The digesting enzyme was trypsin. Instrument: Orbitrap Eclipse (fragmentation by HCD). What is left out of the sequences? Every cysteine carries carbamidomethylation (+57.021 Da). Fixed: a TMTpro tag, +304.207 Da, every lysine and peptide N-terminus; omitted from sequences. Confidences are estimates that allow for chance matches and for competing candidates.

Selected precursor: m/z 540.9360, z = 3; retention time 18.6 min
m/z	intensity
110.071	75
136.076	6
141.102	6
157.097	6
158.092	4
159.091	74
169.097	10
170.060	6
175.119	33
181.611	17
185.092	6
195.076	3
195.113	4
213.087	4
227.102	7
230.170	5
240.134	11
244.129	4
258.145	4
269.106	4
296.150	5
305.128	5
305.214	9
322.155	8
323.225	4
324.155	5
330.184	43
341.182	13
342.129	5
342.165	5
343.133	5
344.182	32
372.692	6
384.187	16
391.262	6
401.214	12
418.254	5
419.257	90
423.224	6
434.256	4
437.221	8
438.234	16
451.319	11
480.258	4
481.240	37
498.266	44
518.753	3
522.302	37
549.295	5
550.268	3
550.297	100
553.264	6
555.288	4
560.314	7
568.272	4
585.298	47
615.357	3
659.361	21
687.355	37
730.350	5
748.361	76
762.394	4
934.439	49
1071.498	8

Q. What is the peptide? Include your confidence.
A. NMHWYSPPER
ID confidence: 0.99

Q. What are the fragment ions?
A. [(175.119, "y1"), (401.214, "y3"), (498.266, "y4"), (585.298, "y5"), (748.361, "y6"), (934.439, "y7"), (1071.498, "y8"), (419.257, "b1"), (550.297, "b2"), (687.355, "b3"), (344.182, "b3++"), (437.221, "b4++"), (518.753, "b5++"), (158.092, "y1-NH3"), (384.187, "y3-NH3"), (480.258, "y4-H2O"), (481.240, "y4-NH3"), (568.272, "y5-NH3"), (730.350, "y6-H2O"), (553.264, "b6-H2O++"), (391.262, "a1"), (522.302, "a2"), (659.361, "a3"), (157.097, "int. SP-CO"), (185.092, "int. SP"), (195.113, "int. PP"), (227.102, "int. PE"), (269.106, "int. MH"), (324.155, "int. PPE"), (110.071, "imm. H"), (136.076, "imm. Y"), (159.091, "imm. W"), (305.214, "intact tag")]

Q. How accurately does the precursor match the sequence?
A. The mass error is +1.4 ppm, as the calculated m/z is 540.9353.

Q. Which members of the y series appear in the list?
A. y1, y3, y4, y5, y6, y7 and y8.

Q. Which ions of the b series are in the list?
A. b1, b2, b3, b4 and b5.

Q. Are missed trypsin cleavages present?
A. No missed sites.